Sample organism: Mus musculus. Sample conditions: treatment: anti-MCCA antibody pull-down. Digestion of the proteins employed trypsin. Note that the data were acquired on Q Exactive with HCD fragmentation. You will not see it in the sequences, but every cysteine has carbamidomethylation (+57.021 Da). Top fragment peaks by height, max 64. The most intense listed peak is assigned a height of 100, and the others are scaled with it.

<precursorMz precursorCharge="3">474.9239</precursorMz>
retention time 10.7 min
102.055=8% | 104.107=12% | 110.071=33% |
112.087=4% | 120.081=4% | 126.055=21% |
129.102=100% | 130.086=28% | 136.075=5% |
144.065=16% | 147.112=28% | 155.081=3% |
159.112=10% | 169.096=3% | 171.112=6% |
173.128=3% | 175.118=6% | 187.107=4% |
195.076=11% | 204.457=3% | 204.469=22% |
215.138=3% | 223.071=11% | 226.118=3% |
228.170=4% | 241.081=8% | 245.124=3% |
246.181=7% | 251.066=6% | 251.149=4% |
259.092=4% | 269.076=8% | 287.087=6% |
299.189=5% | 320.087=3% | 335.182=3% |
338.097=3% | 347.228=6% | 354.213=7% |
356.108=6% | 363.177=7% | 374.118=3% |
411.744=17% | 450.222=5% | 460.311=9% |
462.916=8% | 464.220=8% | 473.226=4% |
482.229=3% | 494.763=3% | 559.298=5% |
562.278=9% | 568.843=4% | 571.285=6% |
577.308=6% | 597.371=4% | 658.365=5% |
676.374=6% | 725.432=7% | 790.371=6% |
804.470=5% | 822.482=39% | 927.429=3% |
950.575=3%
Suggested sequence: [+42.0106]-EDSVKPGAHLTVK
Confidence: likely, 80%
Also possible: n/a
Precursor neutral mass: 1421.750 Da
Assignments:
ion	m/z
y_1-18	129.102
y_8	822.482
imm(H)	110.071
y_1	147.112
y_1-17	130.086
y_8^2+	411.744
a_1	144.065
int. SV-28	159.112
y_4	460.311
b_2-18	269.076
imm(E)	102.055
int. PGAH	363.177
y_7	725.432
y_2	246.181
y_7-18^2+	354.213
y_3	347.228
int. PGAHLT	577.308
b_2	287.087
b_3-18	356.108
y_8-18	804.470
y_5^2+	299.189
a_2	259.092
y_5	597.371
b_9-18^2+	473.226
y_11^2+	568.843
int. HL	251.149
y_2-18	228.170
int. SV	187.107
b_9^2+	482.229
int. PGA	226.118
b_3	374.118
int. SV-18	169.096
y_9	950.575
int. PG	155.081
int. LT	215.138